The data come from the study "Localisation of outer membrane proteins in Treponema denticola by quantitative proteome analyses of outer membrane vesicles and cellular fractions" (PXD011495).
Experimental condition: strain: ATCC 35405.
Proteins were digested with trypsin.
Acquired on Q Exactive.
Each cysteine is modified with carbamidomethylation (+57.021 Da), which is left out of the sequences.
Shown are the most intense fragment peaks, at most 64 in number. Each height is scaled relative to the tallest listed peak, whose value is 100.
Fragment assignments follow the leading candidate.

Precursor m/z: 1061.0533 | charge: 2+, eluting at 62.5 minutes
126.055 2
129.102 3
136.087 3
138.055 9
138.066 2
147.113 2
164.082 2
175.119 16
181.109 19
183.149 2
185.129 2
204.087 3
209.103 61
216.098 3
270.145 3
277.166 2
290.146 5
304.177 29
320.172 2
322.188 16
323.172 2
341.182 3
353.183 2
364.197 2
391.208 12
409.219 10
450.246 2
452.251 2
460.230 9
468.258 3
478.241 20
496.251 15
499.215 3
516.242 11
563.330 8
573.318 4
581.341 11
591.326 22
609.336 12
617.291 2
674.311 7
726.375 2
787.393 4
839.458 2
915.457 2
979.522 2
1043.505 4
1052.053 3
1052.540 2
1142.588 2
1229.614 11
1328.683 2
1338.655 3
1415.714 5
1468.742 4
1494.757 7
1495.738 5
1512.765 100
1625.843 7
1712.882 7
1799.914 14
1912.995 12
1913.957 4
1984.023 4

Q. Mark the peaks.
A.
175.119	y1 +R
290.146	y2 +D
516.242	y4 +PE
617.291	y5 +T
674.311	y6 +G
787.393	y7 +L
915.457	y8 +Q
1043.505	y9 +Q
1142.588	y10 +V
1229.614	y11 +S
1328.683	y12 +V
1415.714	y13 +S
1512.765	y14 +P
1625.843	y15 +I
1712.882	y16 +S
1799.914	y17 +S
1912.995	y18 +L
1984.023	y19 +A
209.103	b2 +HA
322.188	b3 +L
409.219	b4 +S
496.251	b5 +S
609.336	b6 +I
979.522	b10
499.215	y4-17
1494.757	y14-18
1495.738	y14-17
304.177	b3-18
391.208	b4-18
478.241	b5-18
591.326	b6-18
181.109	a2
468.258	a5
581.341	a6
1052.053	prec-18^2
1052.540	prec-17^2
185.129	internal-AL

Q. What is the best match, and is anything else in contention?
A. HALSSIPSVSVQQLGTPEDR (0.99)

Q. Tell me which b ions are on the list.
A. b2, b3, b4, b5, b6 and b10.

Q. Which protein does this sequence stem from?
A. Protein-export membrane protein SecF (secF, Q73PW5), residues 160 to 179.